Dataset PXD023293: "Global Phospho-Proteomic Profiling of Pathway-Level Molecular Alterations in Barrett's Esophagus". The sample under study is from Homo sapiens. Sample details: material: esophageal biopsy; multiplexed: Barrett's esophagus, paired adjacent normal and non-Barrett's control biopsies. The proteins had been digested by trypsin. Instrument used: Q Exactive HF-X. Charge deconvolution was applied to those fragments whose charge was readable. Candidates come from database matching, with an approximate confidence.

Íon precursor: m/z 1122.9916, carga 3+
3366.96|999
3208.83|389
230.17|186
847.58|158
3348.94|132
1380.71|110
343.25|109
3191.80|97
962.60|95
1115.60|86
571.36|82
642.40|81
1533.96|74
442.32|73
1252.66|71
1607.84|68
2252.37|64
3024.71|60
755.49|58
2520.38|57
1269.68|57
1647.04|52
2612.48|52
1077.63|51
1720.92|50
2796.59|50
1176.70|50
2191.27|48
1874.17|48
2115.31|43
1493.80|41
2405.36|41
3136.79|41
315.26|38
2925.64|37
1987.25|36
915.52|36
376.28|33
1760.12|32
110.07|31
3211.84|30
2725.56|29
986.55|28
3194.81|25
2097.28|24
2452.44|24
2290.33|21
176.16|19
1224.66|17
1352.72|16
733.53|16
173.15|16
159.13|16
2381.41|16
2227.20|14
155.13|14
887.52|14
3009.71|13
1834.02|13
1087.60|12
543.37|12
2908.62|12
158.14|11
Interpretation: [+229.1629]-LVEALC[+57.0215]AEHQINLIK[+229.1629]VDDNK[+229.1629]K[+229.1629]
Est. probability: 0.99
Monoisotopic mass: 3365.9516 Da | Bonds covered: 20 of 20 | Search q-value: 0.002 | Protein match: Small ribosomal subunit protein eS12 (RPS12, P25398) | Position in protein: 64-84
Peaks accounted for: 376.28 [y_1], 733.53 [y_2], 847.58 [y_3], 962.60 [y_4], 1077.63 [y_5], 1176.70 [y_6], 1533.96 [y_7], 1647.04 [y_8], 1760.12 [y_9], 1874.17 [y_10], 1987.25 [y_11], 2115.31 [y_12], 2252.37 [y_13], 2381.41 [y_14], 2452.44 [y_15], 2612.48 [y_16], 2725.56 [y_17], 2796.59 [y_18], 2925.64 [y_19], 3024.71 [y_20], 343.25 [b_1], 442.32 [b_2], 571.36 [b_3], 642.40 [b_4], 755.49 [b_5], 915.52 [b_6], 986.55 [b_7], 1115.60 [b_8], 1252.66 [b_9], 1380.71 [b_10], 1493.80 [b_11], 1607.84 [b_12], 1720.92 [b_13], 1834.02 [b_14], 2191.27 [b_15], 2290.33 [b_16], 2405.36 [b_17], 2520.38 [b_18], 2908.62 [y_19-NH3], 315.26 [a_1], 543.37 [a_3], 887.52 [a_6], 1087.60 [a_8], 1224.66 [a_9], 1352.72 [a_10], 3366.96 [precursor], 110.07 [H immonium], 230.17 [cleaved tag]